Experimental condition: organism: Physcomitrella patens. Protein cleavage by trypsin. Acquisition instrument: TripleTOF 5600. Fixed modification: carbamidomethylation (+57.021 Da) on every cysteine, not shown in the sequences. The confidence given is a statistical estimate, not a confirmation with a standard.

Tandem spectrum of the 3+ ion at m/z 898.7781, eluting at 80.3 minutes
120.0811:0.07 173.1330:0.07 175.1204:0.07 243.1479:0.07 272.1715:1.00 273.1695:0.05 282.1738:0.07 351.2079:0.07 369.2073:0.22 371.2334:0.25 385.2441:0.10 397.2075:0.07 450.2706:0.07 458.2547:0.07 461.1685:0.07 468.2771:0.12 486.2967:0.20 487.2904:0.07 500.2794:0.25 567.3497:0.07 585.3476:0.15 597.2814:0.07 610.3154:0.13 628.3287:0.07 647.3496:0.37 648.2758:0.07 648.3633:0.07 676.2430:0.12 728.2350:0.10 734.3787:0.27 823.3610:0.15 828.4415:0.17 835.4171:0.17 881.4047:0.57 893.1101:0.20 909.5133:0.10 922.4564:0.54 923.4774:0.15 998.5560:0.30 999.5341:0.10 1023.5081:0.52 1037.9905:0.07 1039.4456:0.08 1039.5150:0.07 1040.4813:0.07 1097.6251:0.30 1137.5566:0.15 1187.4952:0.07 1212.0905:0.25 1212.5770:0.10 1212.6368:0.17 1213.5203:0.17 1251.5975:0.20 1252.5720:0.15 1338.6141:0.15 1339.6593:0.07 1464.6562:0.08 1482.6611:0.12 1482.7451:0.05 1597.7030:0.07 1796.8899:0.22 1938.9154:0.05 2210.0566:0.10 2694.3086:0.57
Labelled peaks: 175.1204 [y1]; 272.1715 [y2]; 371.2334 [y3]; 500.2794 [y4]; 647.3496 [y5]; 734.3787 [y6]; 835.4171 [y7]; 922.4564 [y8]; 1023.5081 [y9]; 1137.5566 [y10]; 1251.5975 [y11]; 1338.6141 [y12]; 1482.6611 [y14]; 1597.7030 [y15]; 486.2967 [b5]; 828.4415 [b8]; 998.5560 [b10]; 1097.6251 [b11]; 1212.6368 [b12]; 1464.6562 [y14-H2O]; 369.2073 [b4-H2O]; 468.2771 [b5-H2O]; 567.3497 [b6-H2O]; 909.5133 [b9-H2O]; 1339.6593 [b14-NH3]; 893.1101 [p-NH3+++]; 2694.3086 [p]; 385.2441 [int. VVSV]; 120.0811 [immonium F]
Candidates:
1. TVVSVVNEVAVDGSSNNTSTSFEVPR	99%
Modifications: none; Chemical formula: C113H184N32O44; Theoretical neutral mass: 2693.3144 Da; Precursor error: -0.7 ppm; Backbone bonds with an ion: 17 of 25; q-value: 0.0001